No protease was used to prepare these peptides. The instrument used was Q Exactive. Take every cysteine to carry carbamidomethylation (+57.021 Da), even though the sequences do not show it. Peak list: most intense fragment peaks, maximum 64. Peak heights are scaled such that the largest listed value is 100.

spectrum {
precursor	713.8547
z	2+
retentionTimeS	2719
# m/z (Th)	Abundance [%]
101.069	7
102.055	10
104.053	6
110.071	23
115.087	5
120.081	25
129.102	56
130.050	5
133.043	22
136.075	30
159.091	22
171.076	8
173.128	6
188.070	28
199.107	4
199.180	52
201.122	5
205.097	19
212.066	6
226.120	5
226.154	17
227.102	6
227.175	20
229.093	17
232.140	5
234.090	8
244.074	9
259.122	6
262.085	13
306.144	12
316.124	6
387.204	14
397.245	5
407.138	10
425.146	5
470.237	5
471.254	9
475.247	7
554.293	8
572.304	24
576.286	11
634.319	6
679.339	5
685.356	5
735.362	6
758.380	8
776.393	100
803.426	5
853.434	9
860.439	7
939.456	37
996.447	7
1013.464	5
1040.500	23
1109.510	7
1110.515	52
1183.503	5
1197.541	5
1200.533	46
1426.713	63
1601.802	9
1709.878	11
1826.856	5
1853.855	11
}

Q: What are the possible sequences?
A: LICTYPKSGTTW (0.99)

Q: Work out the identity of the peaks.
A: immonium C(cam) = 133.043, immonium Y = 136.075, immonium W = 159.091, a2+ = 199.180, y1+ = 205.097, b2+ = 227.175, y2+ = 306.144, b3+ = 387.204, int. CTY-H2O = 407.138, int. CTY = 425.146, int. PKSGT = 471.254, int. PKSGTT = 572.304, y6+ = 679.339, y7-H2O+ = 758.380, y7+ = 776.393, y8+ = 939.456, y9+ = 1040.500, y10-NH3+ = 1183.503, y10+ = 1200.533

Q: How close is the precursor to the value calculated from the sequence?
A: m/z calculated: 713.8554. Resulting error: -1.0 ppm.

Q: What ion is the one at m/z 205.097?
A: The ion at m/z 205.097 is y1+, corresponding to the last residue (W), charge 1+.

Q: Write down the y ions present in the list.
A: y1, y2, y6, y7, y8, y9 and y10.

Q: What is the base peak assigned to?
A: At m/z 776.393: y7+, corresponding to the last 7 residues (PKSGTTW), charge 1+.